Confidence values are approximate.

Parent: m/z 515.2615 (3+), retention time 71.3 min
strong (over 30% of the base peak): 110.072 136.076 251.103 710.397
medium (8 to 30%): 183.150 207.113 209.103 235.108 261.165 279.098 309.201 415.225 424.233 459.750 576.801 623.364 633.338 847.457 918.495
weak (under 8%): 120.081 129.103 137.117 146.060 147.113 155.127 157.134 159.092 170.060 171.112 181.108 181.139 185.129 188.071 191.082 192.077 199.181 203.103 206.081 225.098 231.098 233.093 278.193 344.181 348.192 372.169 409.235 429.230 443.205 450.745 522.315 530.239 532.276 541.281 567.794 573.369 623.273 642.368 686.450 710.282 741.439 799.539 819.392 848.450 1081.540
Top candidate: DYIAYAHSTIMPR[+6.0201]
Reliability: 99%
Modified residues: a heavy SILAC label on R13; Chemical formula: C63[13C]6H104N18O20S; Mass error: +2.0 ppm; Intensity explained: 79%; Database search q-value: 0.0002; Taxon: Homo sapiens
Ion assignments: a2+ = 251.103, immonium Y = 136.076, y6+ = 710.397, immonium H = 110.072, b2+ = 279.098, y7++ = 424.233, y7+ = 847.457, y10++ = 576.801, y5+ = 623.364, y7-H2O++ = 415.225, y8+ = 918.495, y8++ = 459.750, int AY-CO = 207.113, int AH = 209.103, int AY = 235.108, y11++ = 633.338, y2-NH3+ = 261.165, int IA = 185.129, y2+ = 278.193, y9++ = 541.281, int IA-CO = 157.134, y8-H2O++ = 450.745, y4+ = 522.315, int YIA = 348.192, y3+ = 409.235, int AH-CO = 181.108, y1+ = 181.139, int HS = 225.098, y10-H2O++ = 567.794, int YAH = 372.169, int AYAH = 443.205, y9-H2O++ = 532.276

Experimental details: The biological source of the sample is Homo sapiens. Quantitative proteomic characterization of stomach (gastric) cancer cell lines using a SILAC-labelled reference proteome as an internal standard. Several gastric cancer cell lines (SNU-1, SNU-5, SNU-16, MKN-45, MKN-74) were analysed with replicates and peptide fractionation. Sample conditions: strain: SNU-1; material: cells; health: stomach cancer; fraction: fraction 7. The peptides result from digestion with trypsin. For these measurements the instrument was Q Exactive and fragmentation was done by HCD.